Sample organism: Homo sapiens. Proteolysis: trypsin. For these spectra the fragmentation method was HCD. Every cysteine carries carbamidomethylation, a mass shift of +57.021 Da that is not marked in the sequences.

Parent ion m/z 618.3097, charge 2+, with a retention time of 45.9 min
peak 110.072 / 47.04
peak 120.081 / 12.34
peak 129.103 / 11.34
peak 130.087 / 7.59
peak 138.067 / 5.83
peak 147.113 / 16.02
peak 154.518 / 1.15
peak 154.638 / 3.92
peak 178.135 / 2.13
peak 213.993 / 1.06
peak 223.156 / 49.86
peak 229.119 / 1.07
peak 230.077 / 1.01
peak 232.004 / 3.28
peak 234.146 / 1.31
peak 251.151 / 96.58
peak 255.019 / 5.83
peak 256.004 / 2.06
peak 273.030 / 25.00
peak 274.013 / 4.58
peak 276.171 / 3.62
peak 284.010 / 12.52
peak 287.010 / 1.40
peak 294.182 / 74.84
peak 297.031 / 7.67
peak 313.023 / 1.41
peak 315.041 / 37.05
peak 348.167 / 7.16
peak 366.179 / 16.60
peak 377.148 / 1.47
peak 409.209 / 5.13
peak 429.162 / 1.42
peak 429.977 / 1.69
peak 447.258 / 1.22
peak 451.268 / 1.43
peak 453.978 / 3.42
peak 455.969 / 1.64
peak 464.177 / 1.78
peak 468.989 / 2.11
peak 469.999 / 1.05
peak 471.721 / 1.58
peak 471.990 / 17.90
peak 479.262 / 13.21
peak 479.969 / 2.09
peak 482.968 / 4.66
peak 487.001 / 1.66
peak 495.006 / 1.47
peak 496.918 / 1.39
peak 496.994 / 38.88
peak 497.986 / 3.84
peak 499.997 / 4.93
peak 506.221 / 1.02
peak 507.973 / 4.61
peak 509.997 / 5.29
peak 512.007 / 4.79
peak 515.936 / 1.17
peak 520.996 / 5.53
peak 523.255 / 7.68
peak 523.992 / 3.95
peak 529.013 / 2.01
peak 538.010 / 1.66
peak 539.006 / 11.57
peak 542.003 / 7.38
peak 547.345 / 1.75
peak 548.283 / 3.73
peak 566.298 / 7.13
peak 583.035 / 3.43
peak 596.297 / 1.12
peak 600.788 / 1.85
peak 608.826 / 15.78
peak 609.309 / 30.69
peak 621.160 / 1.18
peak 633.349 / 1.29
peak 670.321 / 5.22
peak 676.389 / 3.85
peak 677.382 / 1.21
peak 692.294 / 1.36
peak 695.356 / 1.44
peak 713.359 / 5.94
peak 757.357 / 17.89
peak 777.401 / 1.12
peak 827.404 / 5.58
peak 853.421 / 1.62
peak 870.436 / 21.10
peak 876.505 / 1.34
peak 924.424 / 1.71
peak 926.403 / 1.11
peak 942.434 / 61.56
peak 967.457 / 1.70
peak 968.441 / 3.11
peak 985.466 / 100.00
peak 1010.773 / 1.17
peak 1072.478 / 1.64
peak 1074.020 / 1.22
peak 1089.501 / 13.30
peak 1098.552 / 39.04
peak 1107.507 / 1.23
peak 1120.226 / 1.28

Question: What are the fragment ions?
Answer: 147.113 = y1; 294.182 = y2; 409.209 = y3; 523.255 = y4; 670.321 = y5; 757.357 = y6; 870.436 = y7; 985.466 = y8; 1098.552 = y9; 251.151 = b2; 366.179 = b3; 479.262 = b4; 566.298 = b5; 713.359 = b6; 827.404 = b7; 942.434 = b8; 471.721 = b8^2+; 1089.501 = b9; 129.103 = y1-H2O; 130.087 = y1-NH3; 276.171 = y2-H2O; 506.221 = y4-NH3; 967.457 = y8-H2O; 968.441 = y8-NH3; 348.167 = b3-H2O; 548.283 = b5-H2O; 695.356 = b6-H2O; 924.424 = b8-H2O; 1072.478 = b9-NH3; 223.156 = a2; 451.268 = a4; 609.309 = p-H2O^2+; 229.119 = internal LD; 230.077 = internal ND; 377.148 = internal FND; 464.177 = internal SFND; 110.072 = Imm-H; 120.081 = Imm-F

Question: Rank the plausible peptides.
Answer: HLDLSFNDFK (prob. 0.99)

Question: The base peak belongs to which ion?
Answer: Identity of m/z 985.466: y8 - the last 8 residues (DLSFNDFK), charge 1+.

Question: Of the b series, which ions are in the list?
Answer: b2, b3, b4, b5, b6, b7, b8 and b9.